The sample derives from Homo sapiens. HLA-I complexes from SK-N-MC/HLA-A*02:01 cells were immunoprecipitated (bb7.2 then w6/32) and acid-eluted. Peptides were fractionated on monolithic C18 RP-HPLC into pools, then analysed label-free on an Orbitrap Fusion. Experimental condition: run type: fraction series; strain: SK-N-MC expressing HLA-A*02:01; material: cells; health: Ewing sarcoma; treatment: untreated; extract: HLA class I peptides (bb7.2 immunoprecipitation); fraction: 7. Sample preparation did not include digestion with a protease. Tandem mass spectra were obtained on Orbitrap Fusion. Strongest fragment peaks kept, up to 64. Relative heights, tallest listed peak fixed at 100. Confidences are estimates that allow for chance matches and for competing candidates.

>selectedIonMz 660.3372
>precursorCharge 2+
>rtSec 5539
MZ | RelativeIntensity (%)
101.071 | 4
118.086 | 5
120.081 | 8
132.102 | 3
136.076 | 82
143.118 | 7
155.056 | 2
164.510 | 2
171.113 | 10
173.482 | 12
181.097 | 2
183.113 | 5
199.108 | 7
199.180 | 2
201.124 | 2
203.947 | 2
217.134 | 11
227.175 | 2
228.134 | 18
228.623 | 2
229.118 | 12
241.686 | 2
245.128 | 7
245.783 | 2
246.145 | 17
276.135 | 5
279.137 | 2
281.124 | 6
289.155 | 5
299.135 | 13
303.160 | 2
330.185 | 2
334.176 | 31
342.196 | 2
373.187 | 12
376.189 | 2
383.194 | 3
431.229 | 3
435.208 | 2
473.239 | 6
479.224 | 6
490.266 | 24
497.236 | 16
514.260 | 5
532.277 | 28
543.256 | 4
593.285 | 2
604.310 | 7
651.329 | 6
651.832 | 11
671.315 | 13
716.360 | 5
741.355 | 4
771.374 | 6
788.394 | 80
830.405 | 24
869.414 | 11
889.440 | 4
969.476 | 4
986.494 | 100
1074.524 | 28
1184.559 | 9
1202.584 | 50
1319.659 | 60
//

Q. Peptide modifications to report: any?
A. Nope.

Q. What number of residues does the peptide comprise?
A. 12 residues long.

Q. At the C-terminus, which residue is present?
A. V, that is, valine.

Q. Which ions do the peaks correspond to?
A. 118.09 [y1]; 246.15 [y2]; 490.27 [y4]; 604.31 [y5]; 788.39 [y7]; 889.44 [y8]; 986.49 [y9]; 171.11 [b2]; 334.18 [b3]; 431.23 [b4]; 532.28 [b5]; 716.36 [b7]; 830.41 [b8]; 1074.52 [b10]; 1202.58 [b11]; 228.13 [y2-H2O]; 229.12 [y2-NH3]; 376.19 [y3-NH3]; 473.24 [y4-NH3]; 771.37 [y7-NH3]; 969.48 [y9-NH3]; 143.12 [a2]; 651.33 [p-H2O++]; 1319.66 [p]; 181.10 [internal-PT-H2O]; 199.11 [internal-PT]; 217.13 [internal-PF-CO]; 245.13 [internal-PF]; 276.14 [internal-FQ]; 281.12 [internal-PSN-H2O]; 299.14 [internal-PSN]; 373.19 [internal-PFQ]; 383.19 [internal-PTPS]; 497.24 [internal-PTPSN]; 543.26 [internal-PSNPF]; 671.32 [internal-PSNPFQ]; 101.07 [Q immonium]; 120.08 [F immonium]; 136.08 [Y immonium]

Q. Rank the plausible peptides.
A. {"GLYPTPSNPFQV": "99%"}

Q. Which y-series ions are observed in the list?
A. y1, y2, y4, y5, y7, y8 and y9.

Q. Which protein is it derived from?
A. MAPK-interacting and spindle-stabilizing protein-like (MAPK1IP1L, Q8NDC0), residues 216 to 227.

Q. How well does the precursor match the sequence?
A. Referenced to the computed m/z of 660.3352, the error is +3.1 ppm.

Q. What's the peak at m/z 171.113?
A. At m/z 171.113 the ion is b2, which denotes the first 2 residues (GL), charge 1+.